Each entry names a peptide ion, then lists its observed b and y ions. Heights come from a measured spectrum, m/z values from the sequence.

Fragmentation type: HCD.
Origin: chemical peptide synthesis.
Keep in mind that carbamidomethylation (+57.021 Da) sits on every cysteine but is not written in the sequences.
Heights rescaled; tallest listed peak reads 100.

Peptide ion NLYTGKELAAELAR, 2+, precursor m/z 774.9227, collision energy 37
175.1190 | 27.7 = y1
228.1343 | 60.9 = b2
246.1561 | 6.9 = y2
359.2401 | 19.0 = y3
391.1976 | 38.8 = b3
488.2827 | 8.5 = y4
500.7929 | 5.1 = y9²⁺
529.3036 | 9.7 = y10²⁺
559.3198 | 22.5 = y5
579.8275 | 6.9 = y11²⁺
630.3569 | 50.0 = y6
652.3483 | 5.9 = b12²⁺
661.3591 | 17.1 = y12²⁺
717.9012 | 5.5 = y13²⁺
743.4410 | 62.5 = y7
806.4043 | 2.4 = b7
872.4836 | 87.2 = y8
1000.5786 | 25.7 = y9
1057.6000 | 93.4 = y10
1158.6477 | 100.0 = y11
1303.6892 | 3.0 = b12
1321.7111 | 53.9 = y12

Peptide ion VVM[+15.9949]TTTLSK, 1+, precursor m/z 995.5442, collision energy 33
147.1128 | 9.5 = y1
199.1441 | 24.1 = b2
234.1448 | 33.8 = y2
346.1795 | 88.1 = b3
347.2289 | 41.7 = y3
447.2272 | 36.0 = b4
448.2766 | 100.0 = y4
548.2748 | 9.8 = b5
549.3243 | 88.4 = y5
649.3225 | 12.6 = b6
650.3719 | 69.3 = y6
762.4066 | 5.7 = b7
797.4073 | 36.7 = y7
896.4758 | 5.9 = y8

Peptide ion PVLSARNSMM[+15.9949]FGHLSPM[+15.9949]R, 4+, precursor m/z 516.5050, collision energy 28
175.1190 | 3.7 = y1
197.1284 | 28.0 = b2
310.2125 | 3.4 = b3
378.6947 | 4.0 = y6²⁺
407.2054 | 2.6 = y7²⁺
419.2071 | 7.3 = y3
478.7527 | 1.5 = b9²⁺
480.7396 | 2.6 = y8²⁺
482.2323 | 9.8 = b13³⁺
506.2391 | 16.6 = y4
519.9270 | 3.4 = b14³⁺
548.9377 | 1.3 = b15³⁺
552.2704 | 2.2 = b10²⁺
554.2573 | 2.0 = y9²⁺
556.2585 | 2.1 = y14³⁺
585.2692 | 14.6 = y15³⁺
619.3232 | 12.8 = y5
622.9639 | 100.0 = y16³⁺
625.8046 | 2.6 = b11²⁺
655.9867 | 37.4 = y17³⁺
722.8448 | 2.7 = b13²⁺
756.3821 | 2.9 = y6
813.4036 | 2.2 = y7
877.4002 | 1.8 = y15²⁺

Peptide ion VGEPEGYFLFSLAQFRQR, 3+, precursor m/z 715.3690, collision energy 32
157.0972 | 32.3 = b2
175.1190 | 5.3 = y1
286.1397 | 12.5 = b3
303.1775 | 1.9 = y2
367.7065 | 0.3 = y5²⁺
383.1925 | 0.8 = b4
403.2250 | 0.7 = y6²⁺
459.2786 | 0.5 = y3
459.7670 | 0.9 = y7²⁺
503.2831 | 4.9 = y8²⁺
512.2351 | 1.2 = b5
569.2566 | 0.2 = b6
576.8173 | 14.2 = y9²⁺
606.3470 | 0.5 = y4
633.3593 | 19.1 = y10²⁺
706.8935 | 40.8 = y11²⁺
732.3199 | 0.2 = b7
734.4056 | 0.8 = y5
788.4252 | 14.6 = y12²⁺
805.4427 | 1.0 = y6
816.9359 | 69.5 = y13²⁺
881.4572 | 37.1 = y14²⁺
918.5268 | 0.7 = y7
921.4647 | 6.0 = b16²⁺
929.9836 | 100.0 = y15²⁺
985.4940 | 2.1 = b17²⁺
994.5049 | 3.6 = y16²⁺
1005.5588 | 1.3 = y8
1023.0156 | 23.0 = y17²⁺
1152.6272 | 0.7 = y9
1265.7113 | 0.3 = y10
1412.7798 | 0.3 = y11

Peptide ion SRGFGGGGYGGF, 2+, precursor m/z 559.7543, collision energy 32
166.0863 | 100.0 = y1
223.1077 | 44.2 = y2
244.1404 | 3.3 = b2
280.1292 | 14.1 = y3
301.1619 | 1.1 = b3
310.1510 | 0.7 = b7²⁺
338.6617 | 3.0 = b8²⁺
420.1934 | 1.2 = b9²⁺
443.1925 | 3.7 = y4
448.2303 | 4.8 = b4
448.7041 | 3.3 = b10²⁺
477.2148 | 1.7 = b11²⁺
500.2140 | 0.8 = y5
505.2518 | 4.1 = b5
557.2354 | 0.7 = y6
562.2732 | 5.8 = b6
614.2569 | 0.4 = y7
619.2947 | 9.5 = b7
671.2784 | 0.9 = y8
676.3162 | 51.1 = b8
839.3795 | 38.6 = b9
875.3682 | 0.2 = y10
896.4009 | 40.0 = b10
953.4224 | 40.4 = b11
1031.4694 | 0.3 = y11

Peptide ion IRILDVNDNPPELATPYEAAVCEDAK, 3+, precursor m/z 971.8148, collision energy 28
147.1128 | 4.6 = y1
218.1499 | 10.3 = y2
270.1924 | 3.2 = b2
333.1768 | 7.5 = y3
383.2765 | 3.4 = b3
462.2195 | 5.5 = y4
470.2665 | 2.5 = b8²⁺
496.3606 | 9.0 = b4
527.2880 | 10.7 = b9²⁺
575.8144 | 10.7 = b10²⁺
611.3875 | 11.3 = b5
622.2501 | 27.9 = y5
626.7794 | 50.1 = y11²⁺
677.3032 | 20.3 = y12²⁺
688.8621 | 18.6 = b12²⁺
710.4559 | 12.7 = b6
721.3185 | 20.6 = y6
745.4041 | 12.7 = b13²⁺
780.9227 | 12.6 = b14²⁺
792.3557 | 22.5 = y7
831.4465 | 14.5 = b15²⁺
863.3928 | 26.8 = y8
930.9379 | 34.4 = y17²⁺
939.5258 | 25.0 = b8
992.4354 | 19.7 = y9
1053.5687 | 100.0 = b9
1150.6215 | 5.6 = b10
1155.4987 | 11.1 = y10
1252.5514 | 97.9 = y11
1353.5991 | 21.8 = y12
1376.7168 | 12.2 = b12
1424.6362 | 15.5 = y13
1489.8009 | 5.7 = b13
1537.7203 | 3.7 = y14
1560.8380 | 8.2 = b14
1661.8857 | 7.7 = b15
1763.8157 | 4.0 = y16